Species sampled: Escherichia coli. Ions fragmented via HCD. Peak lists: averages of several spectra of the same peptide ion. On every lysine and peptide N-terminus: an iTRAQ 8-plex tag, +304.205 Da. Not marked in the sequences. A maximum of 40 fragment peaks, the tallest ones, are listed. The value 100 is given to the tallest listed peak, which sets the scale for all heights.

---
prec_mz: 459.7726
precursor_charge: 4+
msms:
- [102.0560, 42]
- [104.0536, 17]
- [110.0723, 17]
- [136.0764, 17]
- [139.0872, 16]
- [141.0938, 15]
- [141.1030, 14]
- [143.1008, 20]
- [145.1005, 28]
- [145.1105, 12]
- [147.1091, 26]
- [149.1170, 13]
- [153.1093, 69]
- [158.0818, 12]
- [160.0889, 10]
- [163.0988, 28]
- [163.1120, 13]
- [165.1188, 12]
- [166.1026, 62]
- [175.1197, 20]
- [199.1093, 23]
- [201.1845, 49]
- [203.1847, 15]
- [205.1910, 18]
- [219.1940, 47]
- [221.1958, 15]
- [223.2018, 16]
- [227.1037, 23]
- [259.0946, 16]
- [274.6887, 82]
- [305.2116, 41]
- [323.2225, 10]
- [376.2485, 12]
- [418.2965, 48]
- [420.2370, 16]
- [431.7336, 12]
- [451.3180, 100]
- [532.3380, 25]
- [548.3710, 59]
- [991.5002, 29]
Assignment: INSNEELALPK (99%)
Mods: only the fixed ones; Intensity explained: 38%; Backbone bonds with an ion: 5 of 10; Protein match: S-ribosylhomocysteine lyase (luxS, P45578); Residues: 153-163; Organism: Escherichia coli; Residues whose order the peaks leave open: S3-E6, L7-L9
Peak labels:
451.32 y1
274.69 y2(2+)
548.37 y2
418.30 b1
102.06 immonium E
305.21 cleaved tag
991.50 b6
532.34 b2